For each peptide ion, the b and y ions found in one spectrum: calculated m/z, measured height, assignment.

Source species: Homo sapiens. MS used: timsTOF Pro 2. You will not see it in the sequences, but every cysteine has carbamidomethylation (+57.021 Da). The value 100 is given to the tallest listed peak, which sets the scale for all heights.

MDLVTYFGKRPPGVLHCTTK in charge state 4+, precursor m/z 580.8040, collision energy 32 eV
247.075 38 b2
349.208 34 y3
360.159 66 b3
506.766 31 y9^2
509.239 62 y4
528.265 52 b9^2
633.343 52 y11^2
646.298 62 y5
697.390 39 y12^2
725.901 58 y13^2
731.879 14 b13^2
759.382 100 y6
799.435 15 y14^2
858.450 62 y7
880.967 75 y15^2
915.472 49 y8
931.491 83 y16^2
981.025 89 y17^2
1012.524 58 y9
1109.577 15 y10

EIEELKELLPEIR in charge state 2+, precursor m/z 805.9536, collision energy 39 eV
243.134 62 b2
288.203 14 y2
372.177 38 b3
417.246 65 y3
501.219 32 b4
514.298 88 y4
614.303 46 b5
627.382 100 y5
740.466 62 y6
742.398 15 b6
869.509 36 y7
871.441 32 b7
984.525 31 b8
997.604 88 y8
1097.609 79 b9
1110.688 15 y9
1323.704 15 b11
1368.773 14 y11

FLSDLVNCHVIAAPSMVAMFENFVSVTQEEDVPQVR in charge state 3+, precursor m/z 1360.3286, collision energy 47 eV
486.243 42 y8^2
499.299 100 y4
598.367 42 y5
713.394 16 y6
842.437 31 y7
963.484 13 b18^2
971.479 13 y8
1086.504 13 b9
1099.538 61 y9
1200.585 29 y10
1297.616 31 b23^2
1298.656 47 b11
1355.646 27 y24^2
1369.693 44 b12
1386.686 44 y12
1390.666 48 b25^2
1440.200 16 b26^2
1440.730 13 b13
1490.724 47 b27^2
1619.275 49 b29^2

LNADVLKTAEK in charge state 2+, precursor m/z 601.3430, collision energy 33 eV
414.198 79 b4
513.267 86 b5
576.335 33 y5
689.419 73 y6
788.488 100 y7

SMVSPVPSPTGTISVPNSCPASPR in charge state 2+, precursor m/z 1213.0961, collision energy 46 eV
272.172 83 y2
318.148 100 b3
405.180 21 b4
527.294 100 y5
601.301 81 b6
985.452 23 y9
1084.520 45 y10
1141.556 23 b12
1171.552 96 y11
1341.672 43 b14
1640.806 43 y16

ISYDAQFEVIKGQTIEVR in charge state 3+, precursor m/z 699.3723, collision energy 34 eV
274.187 42 y2
403.230 17 y3
465.772 58 y8^2
479.214 56 b4
516.314 7 y4
522.314 35 y9^2
550.251 26 b5
571.848 41 y10^2
617.362 58 y5
636.370 32 y11^2
709.904 72 y12^2
745.420 20 y6
773.933 35 y13^2
802.442 100 y7
809.452 37 y14^2
866.965 88 y15^2
930.537 51 y8
948.497 49 y16^2
992.013 69 y17^2
1043.621 70 y9
1053.489 29 b9
1142.689 38 y10
1271.732 19 y11
1418.800 9 y12

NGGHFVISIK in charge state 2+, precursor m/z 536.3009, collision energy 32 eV
229.093 24 b3
260.197 11 y2
347.229 50 y3
366.152 57 b4
460.313 32 y4
513.220 100 b5
559.381 17 y5
612.289 67 b6
706.450 35 y6
725.373 18 b7
812.405 55 b8
843.509 11 y7

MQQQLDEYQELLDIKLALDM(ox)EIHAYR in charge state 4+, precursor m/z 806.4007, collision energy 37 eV
260.106 86 b2
409.219 92 y3
468.224 44 y7^2
516.224 14 b4
546.278 69 y4
629.308 61 b5
674.340 64 y11^2
873.377 67 b7
908.985 31 y15^2
935.440 17 y7
965.527 71 y16^2
1030.522 40 b17^2
1094.078 100 y18^2
1175.609 15 y19^2
1475.767 14 y12

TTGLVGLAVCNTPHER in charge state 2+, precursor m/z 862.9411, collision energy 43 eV
260.124 14 b3
304.162 20 y2
373.208 16 b4
472.277 33 b5
529.298 14 b6
538.273 100 y4
639.321 8 y5
642.382 26 b7
713.419 15 b8
753.364 22 y6
812.488 7 b9
913.394 41 y7
1012.463 24 y8
1083.500 47 y9
1086.561 8 b11
1187.609 18 b12
1196.584 8 y10
1253.606 53 y11
1352.674 28 y12
1421.721 14 b14
1522.779 4 y14

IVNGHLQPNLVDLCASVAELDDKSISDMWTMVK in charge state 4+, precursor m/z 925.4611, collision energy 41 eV
246.181 32 y2
377.222 14 y3
430.243 57 b8^2
487.264 62 b9^2
521.283 71 b5
543.806 67 b10^2
593.341 14 b11^2
634.367 14 b6
650.854 15 b12^2
663.333 58 y11^2
664.349 61 y5
762.426 100 b7
795.389 15 y6
866.446 32 b16^2
910.416 14 y7
934.942 14 y16^2
973.521 64 b9
984.476 68 y17^2
1027.992 71 y18^2
1063.511 67 y19^2
1086.605 33 b10
1143.526 15 y20^2
1185.674 14 b11
1197.564 54 y10
1200.068 65 y21^2
1257.582 18 y22^2
1300.701 32 b12
1307.116 32 y23^2
1440.686 35 y12
1555.713 47 y13
1589.777 31 y28^2

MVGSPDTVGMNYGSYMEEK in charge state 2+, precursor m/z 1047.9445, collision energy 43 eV
276.155 81 y2
288.138 38 b3
375.170 61 b4
472.222 28 b5
536.238 85 y4
688.297 27 b7
787.365 28 b8
843.355 31 y7
975.427 100 b10
1006.419 15 y8
1120.462 41 y9
1251.502 34 y10
1252.534 15 b12
1308.524 58 y11
1309.555 77 b13
1407.592 36 y12
1508.640 14 y13

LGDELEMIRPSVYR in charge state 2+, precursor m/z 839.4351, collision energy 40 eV
338.182 100 y2
415.182 33 b4
437.251 33 y3
528.266 70 b5
621.336 94 y5
788.349 30 b7
1057.535 30 b9
1503.751 36 b13